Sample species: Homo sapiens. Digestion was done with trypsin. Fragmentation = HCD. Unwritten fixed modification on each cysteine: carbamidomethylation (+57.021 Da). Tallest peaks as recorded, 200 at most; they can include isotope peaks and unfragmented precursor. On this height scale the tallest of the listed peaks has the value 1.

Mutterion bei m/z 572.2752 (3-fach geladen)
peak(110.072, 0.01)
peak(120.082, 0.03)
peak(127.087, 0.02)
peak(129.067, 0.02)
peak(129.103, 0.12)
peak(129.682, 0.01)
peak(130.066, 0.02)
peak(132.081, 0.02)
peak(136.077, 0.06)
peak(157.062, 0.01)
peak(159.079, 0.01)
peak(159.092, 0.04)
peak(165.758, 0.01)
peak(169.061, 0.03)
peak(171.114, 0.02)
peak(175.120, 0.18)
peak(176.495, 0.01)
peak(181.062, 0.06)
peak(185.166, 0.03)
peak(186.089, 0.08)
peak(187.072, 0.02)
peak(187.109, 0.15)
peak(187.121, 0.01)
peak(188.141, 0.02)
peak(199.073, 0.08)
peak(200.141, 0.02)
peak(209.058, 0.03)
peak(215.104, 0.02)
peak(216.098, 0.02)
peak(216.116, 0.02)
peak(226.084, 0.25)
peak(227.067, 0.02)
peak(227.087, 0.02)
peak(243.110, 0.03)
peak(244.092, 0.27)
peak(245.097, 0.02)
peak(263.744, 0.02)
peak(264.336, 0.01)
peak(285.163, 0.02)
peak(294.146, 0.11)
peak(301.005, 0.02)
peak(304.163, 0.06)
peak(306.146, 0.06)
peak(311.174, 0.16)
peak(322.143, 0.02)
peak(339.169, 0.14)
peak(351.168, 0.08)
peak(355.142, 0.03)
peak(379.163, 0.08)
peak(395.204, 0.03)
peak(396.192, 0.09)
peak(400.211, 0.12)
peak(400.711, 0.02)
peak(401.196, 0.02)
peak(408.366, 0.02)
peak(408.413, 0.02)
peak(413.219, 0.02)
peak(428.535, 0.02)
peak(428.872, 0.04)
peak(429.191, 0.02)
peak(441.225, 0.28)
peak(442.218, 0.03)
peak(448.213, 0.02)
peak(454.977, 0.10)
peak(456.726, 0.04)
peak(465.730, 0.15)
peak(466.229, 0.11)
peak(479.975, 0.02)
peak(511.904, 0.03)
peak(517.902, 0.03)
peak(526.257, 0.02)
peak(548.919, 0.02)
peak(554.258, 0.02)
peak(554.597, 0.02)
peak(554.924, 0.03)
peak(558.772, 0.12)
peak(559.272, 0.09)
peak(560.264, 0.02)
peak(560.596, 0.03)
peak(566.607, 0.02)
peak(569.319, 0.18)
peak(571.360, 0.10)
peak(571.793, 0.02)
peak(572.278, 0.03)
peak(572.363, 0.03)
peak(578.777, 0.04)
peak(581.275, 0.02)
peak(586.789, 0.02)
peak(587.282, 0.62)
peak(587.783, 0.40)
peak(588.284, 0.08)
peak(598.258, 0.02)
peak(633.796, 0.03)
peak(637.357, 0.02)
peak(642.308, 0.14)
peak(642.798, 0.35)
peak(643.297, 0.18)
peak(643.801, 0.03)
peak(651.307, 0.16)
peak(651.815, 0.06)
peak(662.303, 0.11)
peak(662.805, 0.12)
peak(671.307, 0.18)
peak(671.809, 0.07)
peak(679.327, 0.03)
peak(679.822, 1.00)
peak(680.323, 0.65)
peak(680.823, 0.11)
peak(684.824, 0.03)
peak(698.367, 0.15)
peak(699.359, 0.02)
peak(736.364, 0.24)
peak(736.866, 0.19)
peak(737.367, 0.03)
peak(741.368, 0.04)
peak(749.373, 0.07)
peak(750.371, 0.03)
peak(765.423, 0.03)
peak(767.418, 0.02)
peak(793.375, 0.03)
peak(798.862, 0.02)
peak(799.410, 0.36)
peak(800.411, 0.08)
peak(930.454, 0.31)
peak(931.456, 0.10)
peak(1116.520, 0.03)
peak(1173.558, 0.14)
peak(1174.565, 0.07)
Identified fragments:
110.072,H immonium
159.092,W immonium
171.114,int. LG
175.120,y1
186.089,int. GQ
216.098,a2
226.084,b2-18
227.067,b2-17
227.087,b2-18 iso1
243.110,int. GQG
244.092,b2
245.097,b2 iso1
285.163,y4^2
304.163,y2
339.169,b3-18
395.204,int. Q[Deamidated]KH
396.192,b4-18
400.211,y6^2
400.711,y6^2 iso1
413.219,int. NLGQ
429.191,int. GQGW
441.225,y3
456.726,y7-18^2
465.730,y7^2
466.229,y7^2 iso1
558.772,y8^2
559.272,y8^2 iso1
566.607,p-17^3
569.319,y4
572.278,p^3
581.275,b6-18
587.282,y9^2
587.783,y9^2 iso1
588.284,y9^2 iso2
642.308,y10-18^2
642.798,y10-17^2
643.297,y10-17^2 iso1
643.801,y10-17^2 iso2
651.307,y10^2
651.815,y10^2 iso1
671.307,y11-17^2
671.809,y11-17^2 iso1
679.822,y11^2
680.323,y11^2 iso1
680.823,y11^2 iso2
698.367,y5
736.364,y12^2
736.866,y12^2 iso1
737.367,y12^2 iso2
793.375,y13^2
799.410,y6
800.411,y6 iso1
930.454,y7
931.456,y7 iso1
1116.520,y8
1173.558,y9
1174.565,y9 iso1
Rank 1: ENLGQGWMTQ[Deamidated]KHER, secure, 99%
Elemental formula: C72H111N23O24S | Monoisotopic mass: 1713.7893 Da | From protein: Epoxide hydrolase 1 (EPHX1, P07099) | Protein positions: 376-389 | Taxon: Homo sapiens | Measured neutral mass: 1713.804 Da